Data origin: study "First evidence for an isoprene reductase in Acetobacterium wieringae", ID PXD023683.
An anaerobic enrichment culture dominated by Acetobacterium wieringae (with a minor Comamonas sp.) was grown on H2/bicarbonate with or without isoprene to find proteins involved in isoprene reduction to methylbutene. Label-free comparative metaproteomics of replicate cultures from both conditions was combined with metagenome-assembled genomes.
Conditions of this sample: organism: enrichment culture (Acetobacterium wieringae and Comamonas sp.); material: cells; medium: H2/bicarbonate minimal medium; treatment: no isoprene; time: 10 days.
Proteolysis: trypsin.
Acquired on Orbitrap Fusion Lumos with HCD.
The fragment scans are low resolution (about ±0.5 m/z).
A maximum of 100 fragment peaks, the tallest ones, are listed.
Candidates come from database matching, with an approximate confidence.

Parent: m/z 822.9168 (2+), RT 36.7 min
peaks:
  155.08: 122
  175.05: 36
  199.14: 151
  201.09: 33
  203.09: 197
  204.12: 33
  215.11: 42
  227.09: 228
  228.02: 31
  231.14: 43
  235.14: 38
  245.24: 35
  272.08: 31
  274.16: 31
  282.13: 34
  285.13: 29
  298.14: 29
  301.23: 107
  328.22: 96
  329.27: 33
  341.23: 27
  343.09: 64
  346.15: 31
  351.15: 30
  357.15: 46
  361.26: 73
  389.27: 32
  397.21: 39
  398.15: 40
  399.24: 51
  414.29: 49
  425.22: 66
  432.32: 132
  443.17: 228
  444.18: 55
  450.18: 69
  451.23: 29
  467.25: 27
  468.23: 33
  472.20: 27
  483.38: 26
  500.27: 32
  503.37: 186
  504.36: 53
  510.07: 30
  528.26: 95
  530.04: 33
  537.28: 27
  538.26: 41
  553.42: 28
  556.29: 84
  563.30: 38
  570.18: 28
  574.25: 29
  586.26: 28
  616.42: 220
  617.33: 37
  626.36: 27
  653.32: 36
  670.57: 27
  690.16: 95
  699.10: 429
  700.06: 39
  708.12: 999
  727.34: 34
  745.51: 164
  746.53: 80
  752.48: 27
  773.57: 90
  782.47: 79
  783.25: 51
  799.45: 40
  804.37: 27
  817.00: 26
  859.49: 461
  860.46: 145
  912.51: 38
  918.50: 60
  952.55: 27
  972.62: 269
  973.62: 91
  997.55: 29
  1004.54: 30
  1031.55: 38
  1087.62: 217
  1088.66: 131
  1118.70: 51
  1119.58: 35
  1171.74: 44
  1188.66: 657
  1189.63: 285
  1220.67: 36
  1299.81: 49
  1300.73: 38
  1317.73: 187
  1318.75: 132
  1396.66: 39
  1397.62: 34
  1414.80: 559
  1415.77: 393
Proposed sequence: VMPETDLNELAASVR
P(correct): 0.99
PTMs: none; Chemical formula: C69H117N19O25S; Error: +0.1 ppm; Intensity explained: 66%; Neutral mass: 1643.819 Da
Interpreted peaks:
203.09: a2+
231.14: b2+
274.16: y2+
328.22: b3+
361.26: y3+
414.29: y4-H2O+
432.32: y4+
503.37: y5+
504.36: y5+ isotope
616.42: y6+
617.33: y6+ isotope
699.10: y13-H2O++
708.12: y13++
745.51: y7+
746.53: y7+ isotope
773.57: y14++
859.49: y8+
860.46: y8+ isotope
972.62: y9+
973.62: y9+ isotope
1087.62: y10+
1088.66: y10+ isotope
1171.74: y11-NH3+
1188.66: y11+
1189.63: y11+ isotope
1299.81: y12-H2O+
1317.73: y12+
1318.75: y12+ isotope
1414.80: y13+
1415.77: y13+ isotope